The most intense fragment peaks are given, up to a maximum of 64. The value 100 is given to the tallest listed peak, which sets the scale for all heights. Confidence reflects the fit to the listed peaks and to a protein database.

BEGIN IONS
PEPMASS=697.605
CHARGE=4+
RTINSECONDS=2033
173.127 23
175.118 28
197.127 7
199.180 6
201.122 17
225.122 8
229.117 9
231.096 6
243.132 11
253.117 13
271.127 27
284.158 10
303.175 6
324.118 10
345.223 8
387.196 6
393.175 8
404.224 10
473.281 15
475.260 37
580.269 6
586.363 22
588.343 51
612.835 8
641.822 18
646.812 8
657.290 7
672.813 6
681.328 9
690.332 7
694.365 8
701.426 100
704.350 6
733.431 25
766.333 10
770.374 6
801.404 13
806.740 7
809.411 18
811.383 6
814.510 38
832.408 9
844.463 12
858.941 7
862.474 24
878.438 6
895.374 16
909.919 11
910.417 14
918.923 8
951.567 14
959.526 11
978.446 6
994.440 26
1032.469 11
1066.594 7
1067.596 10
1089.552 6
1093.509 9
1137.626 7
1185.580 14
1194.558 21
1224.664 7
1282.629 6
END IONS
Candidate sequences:
1. [+42.0106]-LDVTDKDNKVTEYSADHIIIATGAR (confidence 0.85)
2. another sequence or form (confidence 0.15)
PTMs: acetylation on the N-terminus | Elemental formula: C120H195N33O43 | Explained intensity: 56% | Bonds covered: 16 of 24 | Organism: Flavobacterium johnsoniae | Measured neutral mass: 2786.391 Da
Assigned peaks: 173.13 (VT-CO internal) | 175.12 (y(1)) | 201.12 (VT internal) | 231.10 (TE internal) | 243.13 (a(2)) | 253.12 (b(2)-H2O) | 271.13 (b(2)) | 303.18 (y(3)) | 387.20 (y(4)-NH3) | 404.22 (y(4)) | 475.26 (y(5)) | 588.34 (y(6)) | 612.84 (y(12)++) | 694.37 (y(13)++) | 701.43 (y(7)) | 806.74 (y(22)+++) | 809.41 (y(15)++) | 811.38 (b(7)-H2O) | 814.51 (y(8)) | 858.94 (y(16)++) | 909.92 (b(16)-H2O++) | 910.42 (b(16)-NH3++) | 918.92 (b(16)++) | 951.57 (y(9)) | 978.45 (b(17)-H2O++) | 1066.59 (y(10)) | 1067.60 (y(10) isotope) | 1137.63 (y(11)) | 1224.66 (y(12))

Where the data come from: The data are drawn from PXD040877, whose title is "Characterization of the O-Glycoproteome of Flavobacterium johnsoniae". The material is from Flavobacterium johnsoniae UW101. Digestion was done with trypsin. Acquisition instrument: Orbitrap Fusion Lumos.